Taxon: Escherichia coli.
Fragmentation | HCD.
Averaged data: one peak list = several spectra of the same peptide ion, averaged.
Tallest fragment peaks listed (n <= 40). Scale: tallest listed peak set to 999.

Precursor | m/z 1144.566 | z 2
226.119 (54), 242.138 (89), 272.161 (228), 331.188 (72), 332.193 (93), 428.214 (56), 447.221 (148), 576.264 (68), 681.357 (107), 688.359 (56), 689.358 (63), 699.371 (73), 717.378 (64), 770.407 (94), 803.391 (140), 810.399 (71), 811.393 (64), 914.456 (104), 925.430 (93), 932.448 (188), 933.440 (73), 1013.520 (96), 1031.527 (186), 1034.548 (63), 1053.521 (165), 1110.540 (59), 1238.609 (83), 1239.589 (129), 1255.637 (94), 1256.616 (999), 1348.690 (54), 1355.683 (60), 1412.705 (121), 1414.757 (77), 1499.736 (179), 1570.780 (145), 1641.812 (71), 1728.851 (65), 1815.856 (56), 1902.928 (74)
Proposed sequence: TGLLSSSAASGVPQVEN[Deamidated]LEN[Deamidated]KGQ
Match confidence: high, 90%
Other contenders: n/a
Chemical formula: C95H158N26O39
Theoretical neutral mass: 2287.1180 Da
Share of listed intensity explained: 61%
Cleavages seen: 10 of 22
Protein: Argininosuccinate synthase (argG, P0A6E4)
Location: 425-447
Protein's organism: Escherichia coli
Order taken from the database: T1-L3, L4-A8, A9-G11, P13-Q14, E16-N17, K21-Q23
Fragment annotation:
226.119 54 PQ internal
242.138 89 n/a
272.161 228 b3
331.188 72 n/a
332.193 93 y3
428.214 56 n/a
447.221 148 y4
576.264 68 y5
681.357 107 n/a
688.359 56 n/a
689.358 63 y6
699.371 73 b8-H2O
717.378 64 b8
770.407 94 b9-H2O
803.391 140 n/a
810.399 71 n/a
811.393 64 n/a
914.456 104 b11-H2O
925.430 93 n/a
932.448 188 b11
933.440 73 y8
1013.520 96 b12-H2O
1031.527 186 b12
1034.548 63 b21-NH3²⁺
1053.521 165 n/a
1110.540 59 b13-H2O
1238.609 83 b14-H2O
1239.589 129 b14-NH3
1255.637 94 n/a
1256.616 999 b14
1348.690 54 n/a
1355.683 60 b15
1412.705 121 n/a
1414.757 77 n/a
1499.736 179 n/a
1570.780 145 n/a
1641.812 71 n/a
1728.851 65 n/a
1815.856 56 n/a
1902.928 74 n/a